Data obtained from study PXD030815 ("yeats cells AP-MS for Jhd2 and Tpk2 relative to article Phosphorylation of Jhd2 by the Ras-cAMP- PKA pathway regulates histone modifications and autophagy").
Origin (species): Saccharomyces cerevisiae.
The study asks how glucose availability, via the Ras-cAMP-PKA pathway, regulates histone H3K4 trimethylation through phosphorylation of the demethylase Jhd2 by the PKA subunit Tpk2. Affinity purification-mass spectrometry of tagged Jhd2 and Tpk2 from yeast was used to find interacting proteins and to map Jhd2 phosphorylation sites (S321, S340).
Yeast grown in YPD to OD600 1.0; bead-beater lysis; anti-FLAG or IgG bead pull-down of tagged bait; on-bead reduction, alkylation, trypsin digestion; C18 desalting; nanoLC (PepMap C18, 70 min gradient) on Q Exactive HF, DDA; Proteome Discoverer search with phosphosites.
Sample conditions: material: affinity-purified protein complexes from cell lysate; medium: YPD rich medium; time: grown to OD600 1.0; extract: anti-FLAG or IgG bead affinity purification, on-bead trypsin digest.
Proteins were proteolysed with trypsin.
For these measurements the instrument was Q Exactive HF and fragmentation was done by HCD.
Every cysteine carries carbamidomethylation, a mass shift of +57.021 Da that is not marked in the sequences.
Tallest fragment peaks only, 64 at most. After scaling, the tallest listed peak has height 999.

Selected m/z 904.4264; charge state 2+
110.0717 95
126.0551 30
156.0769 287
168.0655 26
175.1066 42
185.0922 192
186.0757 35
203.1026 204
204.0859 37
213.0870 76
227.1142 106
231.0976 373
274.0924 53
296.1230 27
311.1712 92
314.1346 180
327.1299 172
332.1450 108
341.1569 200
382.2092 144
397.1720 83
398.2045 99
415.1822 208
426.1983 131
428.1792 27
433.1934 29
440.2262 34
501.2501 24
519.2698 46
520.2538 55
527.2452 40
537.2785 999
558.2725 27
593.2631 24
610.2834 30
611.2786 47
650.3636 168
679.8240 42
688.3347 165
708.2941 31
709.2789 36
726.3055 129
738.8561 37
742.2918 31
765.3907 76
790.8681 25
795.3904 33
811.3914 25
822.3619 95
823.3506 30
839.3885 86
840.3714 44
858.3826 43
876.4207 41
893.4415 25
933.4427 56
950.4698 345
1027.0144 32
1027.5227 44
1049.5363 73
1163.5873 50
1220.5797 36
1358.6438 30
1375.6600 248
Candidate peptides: {"TETTPDNVGQDIPVNAH": 0.99}
Mods: none
Error: -0.1 ppm
Bonds covered: 14 of 16
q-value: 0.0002
From protein: cAMP-dependent protein kinase type 3 (TPK3, P05986)
Residues: 20-36
Taxon: Saccharomyces cerevisiae
Observed mass: 1806.838 Da
Labelled peaks: 537.2785 -> y(5), 231.0976 -> b(2), 950.4698 -> y(9), 156.0769 -> y(1), 1375.6600 -> y(13), 415.1822 -> b(4)-H2O, 203.1026 -> a(2), 341.1569 -> y(3), 314.1346 -> b(3)-H2O, 327.1299 -> int. PDN, 650.3636 -> y(6), 688.3347 -> y(13)^2, 382.2092 -> int. PVNA, 426.1983 -> int. PDNV, 332.1450 -> b(3), 227.1142 -> y(2), 110.0717 -> H immonium, 311.1712 -> int. PVN, 765.3907 -> y(7), 213.0870 -> b(2)-H2O, 1049.5363 -> y(10), 933.4427 -> y(9)-NH3, 520.2538 -> y(5)-NH3, 1163.5873 -> y(11), 611.2786 -> int. PDNVGQ, 840.3714 -> b(8)-H2O, 858.3826 -> b(8), 679.8240 -> y(13)-NH3^2, 876.4207 -> y(8)-NH3, 738.8561 -> y(14)^2, 440.2262 -> y(4), 742.2918 -> b(7)-NH3, 1358.6438 -> y(13)-NH3, 433.1934 -> b(4), 428.1792 -> int. TPDN, 893.4415 -> y(8)